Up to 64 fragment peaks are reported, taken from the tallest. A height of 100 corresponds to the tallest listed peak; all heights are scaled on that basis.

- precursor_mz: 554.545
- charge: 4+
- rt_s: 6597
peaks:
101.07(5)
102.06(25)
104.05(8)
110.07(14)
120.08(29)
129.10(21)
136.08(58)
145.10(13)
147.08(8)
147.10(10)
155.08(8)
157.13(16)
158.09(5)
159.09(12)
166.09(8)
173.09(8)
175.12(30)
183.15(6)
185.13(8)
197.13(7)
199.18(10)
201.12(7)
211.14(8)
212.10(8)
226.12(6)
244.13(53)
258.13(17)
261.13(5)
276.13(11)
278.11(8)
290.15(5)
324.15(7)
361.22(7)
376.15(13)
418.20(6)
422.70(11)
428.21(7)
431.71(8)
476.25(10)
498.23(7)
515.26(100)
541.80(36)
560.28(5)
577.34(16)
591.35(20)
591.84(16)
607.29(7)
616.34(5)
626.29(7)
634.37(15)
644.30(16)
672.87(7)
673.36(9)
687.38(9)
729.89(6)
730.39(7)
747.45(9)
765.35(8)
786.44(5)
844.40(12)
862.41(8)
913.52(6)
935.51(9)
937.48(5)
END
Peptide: KLTILHFNDVYNIEPQDR - almost certain
Calculated mass: 2214.1433 Da; Matched intensity: 47%; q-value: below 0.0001; Stretches of unproven order: K1-D9, V10-Y11
Fragment annotation: y1 +R (175.12), y2 +D (290.15), y3 +Q (418.20), y4 +P (515.26), y4^2+ (258.13), y5 +E (644.30), b9^2+ (541.80), b11^2+ +VY (672.87), b12^2+ +N (729.89), b13^2+ +I (786.44), y1-17 (158.09), y4-17 (498.23), y5-18 (626.29), int. PQ (226.12), int. YN (278.11), immonium Q (101.07), immonium E (102.06), immonium H (110.07), immonium F (120.08), immonium Y (136.08), b12^2+ M+1 (730.39)

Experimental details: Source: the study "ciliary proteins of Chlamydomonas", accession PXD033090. Sample from Chlamydomonas reinhardtii. Sample details: strain: 21gr (CC-1690, mt+); genotype: wild type; material: cilia. Digestion of the proteins employed trypsin. MS2 spectra: HCD, acquired on Q Exactive HF.